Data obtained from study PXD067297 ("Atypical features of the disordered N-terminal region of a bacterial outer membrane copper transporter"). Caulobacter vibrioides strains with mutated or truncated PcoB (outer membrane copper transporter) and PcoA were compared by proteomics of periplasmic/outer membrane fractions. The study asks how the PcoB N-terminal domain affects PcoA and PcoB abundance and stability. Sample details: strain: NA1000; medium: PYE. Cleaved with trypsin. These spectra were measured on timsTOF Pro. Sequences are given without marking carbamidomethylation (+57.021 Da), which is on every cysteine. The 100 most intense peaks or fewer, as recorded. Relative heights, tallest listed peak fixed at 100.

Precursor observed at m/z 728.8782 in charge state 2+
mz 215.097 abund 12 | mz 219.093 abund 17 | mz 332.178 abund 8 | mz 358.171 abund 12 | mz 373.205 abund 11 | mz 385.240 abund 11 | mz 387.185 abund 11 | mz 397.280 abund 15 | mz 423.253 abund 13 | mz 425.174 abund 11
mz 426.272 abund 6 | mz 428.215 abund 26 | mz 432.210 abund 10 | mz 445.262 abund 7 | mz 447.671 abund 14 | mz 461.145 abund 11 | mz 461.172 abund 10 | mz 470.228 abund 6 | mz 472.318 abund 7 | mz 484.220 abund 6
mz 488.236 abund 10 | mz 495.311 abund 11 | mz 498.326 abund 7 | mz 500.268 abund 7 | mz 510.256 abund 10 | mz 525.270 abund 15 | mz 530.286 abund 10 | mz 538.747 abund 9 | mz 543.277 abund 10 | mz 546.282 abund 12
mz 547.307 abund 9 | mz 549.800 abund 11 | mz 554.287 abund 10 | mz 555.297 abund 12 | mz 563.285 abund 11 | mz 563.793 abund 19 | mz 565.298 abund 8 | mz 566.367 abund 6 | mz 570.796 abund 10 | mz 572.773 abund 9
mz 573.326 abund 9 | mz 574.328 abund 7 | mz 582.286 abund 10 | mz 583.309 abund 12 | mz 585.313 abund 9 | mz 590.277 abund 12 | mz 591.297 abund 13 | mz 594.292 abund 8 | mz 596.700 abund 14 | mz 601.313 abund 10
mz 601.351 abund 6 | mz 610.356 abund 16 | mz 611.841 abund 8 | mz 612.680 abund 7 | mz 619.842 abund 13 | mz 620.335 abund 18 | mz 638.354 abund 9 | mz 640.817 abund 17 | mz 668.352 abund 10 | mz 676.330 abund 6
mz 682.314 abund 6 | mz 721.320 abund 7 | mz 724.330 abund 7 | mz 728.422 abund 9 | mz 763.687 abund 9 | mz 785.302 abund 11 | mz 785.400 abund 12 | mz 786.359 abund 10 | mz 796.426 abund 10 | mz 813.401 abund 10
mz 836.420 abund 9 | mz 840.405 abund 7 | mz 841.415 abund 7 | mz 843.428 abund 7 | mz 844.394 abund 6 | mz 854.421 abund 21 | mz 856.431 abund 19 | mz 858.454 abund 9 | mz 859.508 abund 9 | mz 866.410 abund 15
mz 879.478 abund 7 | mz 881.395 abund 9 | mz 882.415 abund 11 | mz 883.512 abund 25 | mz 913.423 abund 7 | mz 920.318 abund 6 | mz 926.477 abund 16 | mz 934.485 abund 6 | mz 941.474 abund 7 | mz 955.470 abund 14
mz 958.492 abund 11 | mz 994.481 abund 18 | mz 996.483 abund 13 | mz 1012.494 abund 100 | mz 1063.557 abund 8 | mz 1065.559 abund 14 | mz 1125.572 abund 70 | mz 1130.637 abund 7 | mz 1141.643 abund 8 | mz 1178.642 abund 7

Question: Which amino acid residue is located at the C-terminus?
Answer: E (glutamate).

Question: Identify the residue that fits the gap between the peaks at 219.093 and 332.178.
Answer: Spacing 113.085 -> leucine or isoleucine (L/I), residue mass 113.084.

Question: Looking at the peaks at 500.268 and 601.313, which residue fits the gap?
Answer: A residue mass of 101.048, that of threonine (T), matches the observed gap of 101.045.

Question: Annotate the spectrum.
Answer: y2 (219.093), y3 (332.178), y4 (445.262), y6 (573.326), y9 (856.431), b4 (385.240), b5 (500.268), b6 (601.313), b8 (813.401), b10 (941.474), b11 (1012.494), b12 (1125.572), b6-H2O (583.309), b9-H2O (866.410), b11-H2O (994.481), a8 (785.400), y6 iso1 (574.328)

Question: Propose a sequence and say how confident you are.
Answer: VATIDTPDAGAILAE
Confidence in the match: confident, 99%